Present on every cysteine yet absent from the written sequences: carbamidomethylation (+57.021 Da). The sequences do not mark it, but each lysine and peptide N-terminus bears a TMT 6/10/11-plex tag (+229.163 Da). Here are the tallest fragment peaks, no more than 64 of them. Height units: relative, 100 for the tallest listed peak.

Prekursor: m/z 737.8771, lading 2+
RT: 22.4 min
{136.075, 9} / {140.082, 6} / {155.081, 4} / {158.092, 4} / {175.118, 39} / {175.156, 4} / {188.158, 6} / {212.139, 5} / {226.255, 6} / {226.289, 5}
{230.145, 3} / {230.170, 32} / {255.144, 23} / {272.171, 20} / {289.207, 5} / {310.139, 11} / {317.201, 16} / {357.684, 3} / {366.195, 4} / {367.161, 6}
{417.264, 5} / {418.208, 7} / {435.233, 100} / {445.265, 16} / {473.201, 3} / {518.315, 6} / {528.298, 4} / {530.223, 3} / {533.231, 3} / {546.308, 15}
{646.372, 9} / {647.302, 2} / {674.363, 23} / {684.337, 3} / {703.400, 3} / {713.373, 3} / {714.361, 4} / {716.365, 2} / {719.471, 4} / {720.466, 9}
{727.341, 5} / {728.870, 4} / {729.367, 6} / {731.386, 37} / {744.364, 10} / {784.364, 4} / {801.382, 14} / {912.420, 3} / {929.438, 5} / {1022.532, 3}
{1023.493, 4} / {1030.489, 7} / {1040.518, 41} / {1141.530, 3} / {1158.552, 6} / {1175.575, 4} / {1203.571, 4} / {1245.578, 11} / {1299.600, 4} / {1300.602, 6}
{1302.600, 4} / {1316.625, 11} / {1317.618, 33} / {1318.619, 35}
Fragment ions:
Imm-Y	136.075
int. GP	155.081
y1-17	158.092
y1	175.118
cleaved tag	230.170
y2-17	255.144
y2	272.171
a1	289.207
int. PPD	310.139
b1	317.201
int. GPPD	367.161
a2	417.264
y3-17	418.208
y3	435.233
int. PPDY	473.201
a3	518.315
b3-18	528.298
y4-17	533.231
b3	546.308
a4	646.372
b4	674.363
b5-18	713.373
b5-17	714.361
y6-17	727.341
parent-18(2+)	728.870
parent-17(2+)	729.367
b5	731.386
y6	744.364
y7-17	784.364
y7	801.382
y8-17	912.420
y8	929.438
b8-17	1023.493
y9	1030.489
b8	1040.518
y10-17	1141.530
y10	1158.552
b9	1203.571
ID: SQTQGPPDYPR [high]
Elemental formula: C61[13C]4H100N17[15N]O21; Calculated mass: 1473.7415 Da; Share of listed intensity explained: 72%; Backbone bonds with an ion: 8 of 10; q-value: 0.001; Protein match: Large ribosomal subunit protein mL49 (MRPL49, Q13405); Species: Homo sapiens; Specificity: one end was not made by the enzyme; Residues the ladder does not order: P6-D8

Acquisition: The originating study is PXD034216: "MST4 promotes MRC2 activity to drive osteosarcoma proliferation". Taxon: Homo sapiens. Conditions of this sample: strain: SaOS-2; material: osteosarcoma cells; tmt mix: MST4 overexpression and empty vector control, three replicates each. The enzyme used for digestion was trypsin. The peptide ions were fragmented by HCD; the mass spectrometer was Orbitrap Fusion.